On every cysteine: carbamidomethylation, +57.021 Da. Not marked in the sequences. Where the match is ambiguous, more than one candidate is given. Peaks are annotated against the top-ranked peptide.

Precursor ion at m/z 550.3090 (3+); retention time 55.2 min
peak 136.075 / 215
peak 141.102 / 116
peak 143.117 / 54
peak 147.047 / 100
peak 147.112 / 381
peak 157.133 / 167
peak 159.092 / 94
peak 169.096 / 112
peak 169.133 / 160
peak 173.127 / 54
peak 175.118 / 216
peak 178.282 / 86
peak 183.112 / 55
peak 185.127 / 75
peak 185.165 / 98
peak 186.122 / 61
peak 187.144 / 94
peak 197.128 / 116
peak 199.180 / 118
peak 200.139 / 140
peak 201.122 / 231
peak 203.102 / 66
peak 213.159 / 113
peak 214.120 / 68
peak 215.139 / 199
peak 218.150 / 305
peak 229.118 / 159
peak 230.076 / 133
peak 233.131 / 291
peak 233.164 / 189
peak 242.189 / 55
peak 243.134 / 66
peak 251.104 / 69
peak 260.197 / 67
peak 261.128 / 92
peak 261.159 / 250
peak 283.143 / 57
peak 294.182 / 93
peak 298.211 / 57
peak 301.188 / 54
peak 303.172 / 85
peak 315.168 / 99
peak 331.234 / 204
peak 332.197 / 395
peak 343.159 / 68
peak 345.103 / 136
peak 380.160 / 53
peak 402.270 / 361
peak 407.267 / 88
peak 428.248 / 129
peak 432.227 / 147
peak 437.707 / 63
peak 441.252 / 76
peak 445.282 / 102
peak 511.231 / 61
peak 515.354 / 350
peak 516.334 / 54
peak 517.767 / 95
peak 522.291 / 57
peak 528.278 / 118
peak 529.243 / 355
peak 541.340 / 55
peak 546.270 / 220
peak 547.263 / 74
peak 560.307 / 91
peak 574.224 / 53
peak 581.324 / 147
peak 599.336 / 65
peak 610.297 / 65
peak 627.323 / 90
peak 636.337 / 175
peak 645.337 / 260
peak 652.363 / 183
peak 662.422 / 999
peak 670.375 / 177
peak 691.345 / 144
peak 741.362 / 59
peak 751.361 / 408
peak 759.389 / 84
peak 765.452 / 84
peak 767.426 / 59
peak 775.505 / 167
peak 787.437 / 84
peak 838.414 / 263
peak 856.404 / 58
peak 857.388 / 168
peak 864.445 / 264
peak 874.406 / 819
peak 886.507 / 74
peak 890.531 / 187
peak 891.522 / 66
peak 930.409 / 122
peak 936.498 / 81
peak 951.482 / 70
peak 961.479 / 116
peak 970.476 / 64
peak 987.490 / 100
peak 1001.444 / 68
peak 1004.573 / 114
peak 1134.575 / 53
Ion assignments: 147.112: y1, 218.150: y2, 331.234: y3, 402.270: y4, 515.354: y5, 662.422: y6, 775.505: y7, 890.531: y8, 1004.573: y9, 301.188: b3, 432.227: b4, 546.270: b5, 645.337: b6, 874.406: b8, 437.707: b8++, 987.490: b9, 200.139: y2-H2O, 201.122: y2-NH3, 529.243: b5-NH3, 627.323: b6-H2O, 741.362: b7-H2O, 856.404: b8-H2O, 857.388: b8-NH3, 157.133: int LA-CO, 185.127: int LA, 186.122: int NV-CO, 214.120: int NV, 229.118: int DI, 230.076: int ND, 233.164: int IF-CO, 261.159: int IF, 298.211: int LAI, 332.197: int FLA, 343.159: int NDI, 445.282: int IFLA
First choice: KTAMNVNDIFLAIAK (high)
PTMs: none | Formula: C74H125N19O21S | Calculated monoisotopic mass: 1647.9018 Da | Precursor error: +2.0 ppm | Bond coverage: 12 of 14 | Order not shown by the fragments: K1-A3

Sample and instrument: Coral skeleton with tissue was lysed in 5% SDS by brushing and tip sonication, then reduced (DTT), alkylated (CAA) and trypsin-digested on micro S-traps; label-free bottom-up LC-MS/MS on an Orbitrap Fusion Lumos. Experimental condition: organism: Dichocoenia stokesii; material: coral nubbin (tissue with skeleton). Digestion: trypsin. Instrument for these spectra: Orbitrap Fusion Lumos.